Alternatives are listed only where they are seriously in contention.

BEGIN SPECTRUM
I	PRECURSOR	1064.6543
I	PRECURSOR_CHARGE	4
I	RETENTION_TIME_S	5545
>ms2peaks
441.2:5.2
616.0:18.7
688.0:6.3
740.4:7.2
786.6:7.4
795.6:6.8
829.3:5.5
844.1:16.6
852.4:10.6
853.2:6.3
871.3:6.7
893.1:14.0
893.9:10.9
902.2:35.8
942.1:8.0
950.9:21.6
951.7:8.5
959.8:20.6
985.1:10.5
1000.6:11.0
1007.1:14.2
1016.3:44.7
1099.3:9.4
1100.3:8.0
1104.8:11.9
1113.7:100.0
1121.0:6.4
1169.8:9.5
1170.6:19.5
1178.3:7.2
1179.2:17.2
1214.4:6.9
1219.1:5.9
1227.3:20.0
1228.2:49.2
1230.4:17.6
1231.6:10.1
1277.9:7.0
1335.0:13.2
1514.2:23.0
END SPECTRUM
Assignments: [(740.4, "b4"), (829.3, "y11^2"), (852.4, "b13^2"), (871.3, "b5"), (902.2, "y5"), (950.9, "y14^2"), (985.1, "b6"), (1000.6, "y15^2"), (1007.1, "b16-H2O^2"), (1016.3, "b16^2"), (1099.3, "b7"), (1100.3, "b7 M+1"), (1104.8, "y17-NH3^2 or y17-H2O^2"), (1113.7, "y17^2"), (1121.0, "y18-H3PO4^2"), (1169.8, "y18^2"), (1214.4, "y8-H3PO4"), (1227.3, "y19^2 or b20-H2O^2"), (1228.2, "y20-H3PO4^2"), (1230.4, "b8"), (1231.6, "b8 M+1")]
Sequence: [TMT6plex]-FSEM[Oxidation]MNNMGGDEDVDLPEVDGADDDS[Phospho]QDS[Phospho]DDEK[TMT6plex]
Estimated confidence: 0.80
Not ruled out: [TMT6plex]-FSEMM[Oxidation]NNMGGDEDVDLPEVDGADDDS[Phospho]QDS[Phospho]DDEK[TMT6plex], probability 0.15
Source protein: Prostaglandin E synthase 3 (PTGES3, Q15185); Protein positions: 123-155; Species: Homo sapiens

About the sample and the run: Sample organism: Homo sapiens. Recorded for this sample: strain: HEK293T; material: cells; extract: phosphopeptide enrichment (Fe-NTA); fraction: 3. Digestion: trypsin. Instrument: Orbitrap Fusion Lumos, CID. Fragment m/z values are accurate only to about 0.5.